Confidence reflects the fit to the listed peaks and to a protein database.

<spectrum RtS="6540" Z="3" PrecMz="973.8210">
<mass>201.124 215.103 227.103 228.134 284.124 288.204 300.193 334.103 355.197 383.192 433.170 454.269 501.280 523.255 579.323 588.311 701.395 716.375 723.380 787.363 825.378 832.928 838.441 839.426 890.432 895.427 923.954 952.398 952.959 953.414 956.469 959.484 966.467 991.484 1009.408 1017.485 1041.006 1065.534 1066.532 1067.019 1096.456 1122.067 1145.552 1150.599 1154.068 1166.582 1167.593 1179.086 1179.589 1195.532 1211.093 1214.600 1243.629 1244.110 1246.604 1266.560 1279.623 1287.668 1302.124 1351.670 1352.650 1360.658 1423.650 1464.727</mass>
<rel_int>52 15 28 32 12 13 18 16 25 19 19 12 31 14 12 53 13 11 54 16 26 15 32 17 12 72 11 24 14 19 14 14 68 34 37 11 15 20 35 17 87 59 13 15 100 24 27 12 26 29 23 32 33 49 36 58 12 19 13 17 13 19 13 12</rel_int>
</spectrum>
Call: SLVQANPEVAMDSIIHM[+15.9949]TQHISPTQR
Assignment confidence: high
Precursor error: +1.1 ppm
Explained intensity: 40%
Bond coverage: 16 of 25
From protein: Acetyl-CoA carboxylase 1 (ACACA, Q13085)
Organism: Homo sapiens
Measured neutral mass: 2918.441 Da
Residues the ladder does not order: S1-L2, P7-E8, A10-M11, S13-I14, M17-Q19, P23-R26
Identified fragments: 201.12 (b2), 300.19 (b3), 501.28 (y4), 588.31 (y5), 701.40 (y6), 832.93 (y14^2+), 838.44 (y7), 839.43 (b8), 890.43 (y15^2+), 959.48 (y17-CH4SO^2+), 991.48 (y17^2+), 1041.01 (y18^2+), 1122.07 (y20-CH4SO^2+), 1145.55 (y20-NH3^2+), 1150.60 (y10-CH4SO), 1154.07 (y20^2+), 1166.58 (b21^2+), 1179.09 (y21-CH4SO^2+), 1179.59 (y21-CH4SO^2+ isotope), 1211.09 (y21^2+), 1214.60 (y10), 1246.60 (y22^2+), 1302.12 (y23-NH3^2+), 1351.67 (y11), 1464.73 (y12)

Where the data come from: Sample origin: Homo sapiens. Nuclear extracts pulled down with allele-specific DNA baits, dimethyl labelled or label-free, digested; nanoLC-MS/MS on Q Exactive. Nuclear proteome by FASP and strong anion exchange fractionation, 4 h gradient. Experimental condition: strain: COLO320. Cleaved with trypsin. Peptide fragmentation: HCD.